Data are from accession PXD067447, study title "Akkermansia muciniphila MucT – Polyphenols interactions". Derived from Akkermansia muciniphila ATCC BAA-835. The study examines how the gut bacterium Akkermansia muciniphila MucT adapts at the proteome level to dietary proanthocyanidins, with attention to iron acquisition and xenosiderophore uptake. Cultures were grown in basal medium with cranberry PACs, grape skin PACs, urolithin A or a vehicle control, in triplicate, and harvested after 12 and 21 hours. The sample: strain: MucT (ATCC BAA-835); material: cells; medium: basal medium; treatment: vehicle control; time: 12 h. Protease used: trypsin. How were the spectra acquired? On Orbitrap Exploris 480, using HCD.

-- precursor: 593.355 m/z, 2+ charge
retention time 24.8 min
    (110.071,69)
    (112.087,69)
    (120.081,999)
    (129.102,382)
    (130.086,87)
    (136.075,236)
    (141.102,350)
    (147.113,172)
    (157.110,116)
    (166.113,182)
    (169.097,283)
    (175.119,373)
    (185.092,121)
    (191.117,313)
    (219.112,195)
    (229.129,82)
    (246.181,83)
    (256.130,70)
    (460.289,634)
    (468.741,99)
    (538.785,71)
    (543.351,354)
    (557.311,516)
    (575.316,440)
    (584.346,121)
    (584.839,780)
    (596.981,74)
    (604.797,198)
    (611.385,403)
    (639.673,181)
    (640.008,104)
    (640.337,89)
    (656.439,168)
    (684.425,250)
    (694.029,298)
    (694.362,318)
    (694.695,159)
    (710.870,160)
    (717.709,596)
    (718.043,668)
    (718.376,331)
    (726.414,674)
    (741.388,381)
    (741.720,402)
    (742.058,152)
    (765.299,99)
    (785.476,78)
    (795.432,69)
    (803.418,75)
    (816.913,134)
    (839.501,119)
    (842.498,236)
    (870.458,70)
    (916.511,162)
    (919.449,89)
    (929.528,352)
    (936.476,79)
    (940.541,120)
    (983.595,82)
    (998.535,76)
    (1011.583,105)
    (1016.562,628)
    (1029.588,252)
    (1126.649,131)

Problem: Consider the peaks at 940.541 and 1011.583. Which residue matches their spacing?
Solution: The two peaks differ by 71.042; this matches alanine (A), residue mass 71.037.

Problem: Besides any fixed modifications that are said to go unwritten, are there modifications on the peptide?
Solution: Negative.

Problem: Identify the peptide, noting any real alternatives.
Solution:
1. RIIIDDLTAR, high

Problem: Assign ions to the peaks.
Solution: [(112.087, "imm. R-NH3"), (157.110, "y1-H2O"), (175.119, "y1"), (229.129, "y2-NH3"), (460.289, "y4"), (557.311, "y5-H2O"), (575.316, "y5"), (584.346, "precursor-H2O++"), (584.839, "precursor-NH3++"), (611.385, "b5"), (726.414, "b6"), (803.418, "y7"), (839.501, "b7"), (916.511, "y8"), (940.541, "b8"), (1011.583, "b9"), (1029.588, "y9")]

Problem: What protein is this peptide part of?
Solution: Large ribosomal subunit protein uL10 (rplJ, B2UQY4), residues 6 to 15.

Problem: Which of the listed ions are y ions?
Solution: y1, y4, y5, y7, y8 and y9.

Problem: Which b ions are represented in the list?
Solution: b5, b6, b7, b8 and b9.